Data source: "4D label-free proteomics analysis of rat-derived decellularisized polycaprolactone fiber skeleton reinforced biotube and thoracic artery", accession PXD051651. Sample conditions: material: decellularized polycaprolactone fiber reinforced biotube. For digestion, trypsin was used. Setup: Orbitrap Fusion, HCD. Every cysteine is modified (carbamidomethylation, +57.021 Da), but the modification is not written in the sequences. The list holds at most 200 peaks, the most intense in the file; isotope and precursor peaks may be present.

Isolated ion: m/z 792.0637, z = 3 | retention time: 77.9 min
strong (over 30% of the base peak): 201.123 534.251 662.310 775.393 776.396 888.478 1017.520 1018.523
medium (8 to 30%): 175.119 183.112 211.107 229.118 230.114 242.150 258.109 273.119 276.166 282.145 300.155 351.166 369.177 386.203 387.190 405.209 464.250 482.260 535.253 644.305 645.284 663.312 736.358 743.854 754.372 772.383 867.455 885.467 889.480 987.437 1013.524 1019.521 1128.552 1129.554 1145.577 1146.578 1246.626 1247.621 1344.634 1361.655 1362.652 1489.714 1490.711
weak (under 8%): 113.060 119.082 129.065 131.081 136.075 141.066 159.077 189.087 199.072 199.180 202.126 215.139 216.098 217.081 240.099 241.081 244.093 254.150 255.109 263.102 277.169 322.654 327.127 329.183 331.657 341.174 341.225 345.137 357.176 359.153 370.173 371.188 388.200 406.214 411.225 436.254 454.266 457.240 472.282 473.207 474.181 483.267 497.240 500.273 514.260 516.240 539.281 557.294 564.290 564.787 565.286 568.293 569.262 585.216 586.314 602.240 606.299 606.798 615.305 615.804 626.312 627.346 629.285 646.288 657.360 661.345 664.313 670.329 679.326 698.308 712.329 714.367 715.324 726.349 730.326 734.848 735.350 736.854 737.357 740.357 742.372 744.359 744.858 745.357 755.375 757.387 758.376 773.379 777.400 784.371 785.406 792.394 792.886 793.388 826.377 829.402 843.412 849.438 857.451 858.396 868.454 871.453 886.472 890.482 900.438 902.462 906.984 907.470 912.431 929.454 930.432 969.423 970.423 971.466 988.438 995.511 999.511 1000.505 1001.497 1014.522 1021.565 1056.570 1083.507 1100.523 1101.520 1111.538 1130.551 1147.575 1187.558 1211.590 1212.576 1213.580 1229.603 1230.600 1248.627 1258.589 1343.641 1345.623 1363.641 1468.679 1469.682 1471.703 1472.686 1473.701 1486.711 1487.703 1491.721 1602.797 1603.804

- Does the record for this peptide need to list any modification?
  The answer is no.

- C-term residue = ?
  R (arginine).

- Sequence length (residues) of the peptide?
  Length: 21 residues.

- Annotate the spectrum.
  {"175.119": "y1 +R", "276.166": "y2 +T", "405.209": "y3 +E", "534.251": "y4 +E", "662.310": "y5 +Q", "331.657": "y5^2", "775.393": "y6 +L", "388.200": "y6^2", "888.478": "y7 +L", "1017.520": "y8 +E", "1145.577": "y9 +Q", "1246.626": "y10 +T", "1361.655": "y11 +D", "1489.714": "y12 +Q", "1602.797": "y13 +L", "229.118": "b2 +EV", "300.155": "b3 +A", "387.190": "b4 +S", "500.273": "b5 +L", "557.294": "b6 +G", "772.383": "b8 +SQ", "885.467": "b9 +L", "1013.524": "b10 +Q", "1128.552": "b11 +D", "1229.603": "b12 +T", "1486.711": "b14 +QE", "516.240": "y4-18", "644.305": "y5-18", "645.284": "y5-17", "322.654": "y5-18^2", "757.387": "y6-18", "871.453": "y7-17", "999.511": "y8-18", "564.290": "y9-18^2", "615.305": "y10-17^2", "1343.641": "y11-18", "1344.634": "y11-17", "1471.703": "y12-18", "1472.686": "y12-17", "736.358": "y12-18^2", "900.438": "y15-18^2", "211.107": "b2-18", "282.145": "b3-18", "369.177": "b4-18", "482.260": "b5-18", "539.281": "b6-18", "626.312": "b7-18", "754.372": "b8-18", "867.455": "b9-18", "995.511": "b10-18", "1211.590": "b12-18", "1212.576": "b12-17", "1468.679": "b14-18", "1469.682": "b14-17", "201.123": "a2", "131.081": "int. AS-28", "141.066": "int. AS-18", "159.077": "int. AS", "189.087": "int. DT-28", "199.072": "int. DT-18", "216.098": "int. SQ", "217.081": "int. DT", "230.114": "int. TQ", "240.099": "int. QE-18", "242.150": "int. QL", "244.093": "int. QD", "255.109": "int. GSQ-18", "258.109": "int. QE", "273.119": "int. GSQ", "329.183": "int. SQL", "357.176": "int. LQD", "359.153": "int. TQE", "386.203": "int. LGSQ", "457.240": "int. SQLQ", "474.181": "int. DTQE", "202.126": "a2 isotope", "277.169": "y2 isotope", "406.214": "y3 isotope", "483.267": "b5-18 isotope", "535.253": "y4 isotope", "564.787": "y9-18^2 isotope", "565.286": "y9-18^2 2nd isotope", "615.804": "y10-17^2 isotope", "646.288": "y5-17 isotope", "663.312": "y5 isotope", "664.313": "y5 2nd isotope", "736.854": "y12-18^2 isotope", "737.357": "y12-18^2 2nd isotope", "755.375": "b8-18 isotope", "773.379": "b8 isotope", "776.396": "y6 isotope", "777.400": "y6 2nd isotope", "868.454": "b9-18 isotope", "886.472": "b9 isotope", "889.480": "y7 isotope", "890.482": "y7 2nd isotope", "1000.505": "y8-18 isotope", "1014.522": "b10 isotope", "1018.523": "y8 isotope", "1019.521": "y8 2nd isotope", "1129.554": "b11 isotope", "1130.551": "b11 2nd isotope", "1146.578": "y9 isotope", "1147.575": "y9 2nd isotope", "1213.580": "b12-17 isotope", "1230.600": "b12 isotope", "1247.621": "y10 isotope", "1248.627": "y10 2nd isotope", "1362.652": "y11 isotope", "1473.701": "y12-17 isotope", "1487.703": "b14 isotope", "1490.711": "y12 isotope", "1491.721": "y12 2nd isotope", "1603.804": "y13 isotope"}

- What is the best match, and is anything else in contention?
  EVASLGSQLQDTQELLQEETR
ID confidence: 99%
Other candidates: none close

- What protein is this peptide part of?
  Myosin heavy chain 11 (Myh11, A0A8I5ZNN9), residues 1316 to 1336.

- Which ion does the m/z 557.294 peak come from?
  Assignment for m/z 557.294: b6, i.e. the first 6 residues (EVASLG), charge 1+.

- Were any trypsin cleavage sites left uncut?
  No site was missed.

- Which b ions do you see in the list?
  b2, b3, b4, b5, b6, b8, b9, b10, b11, b12 and b14.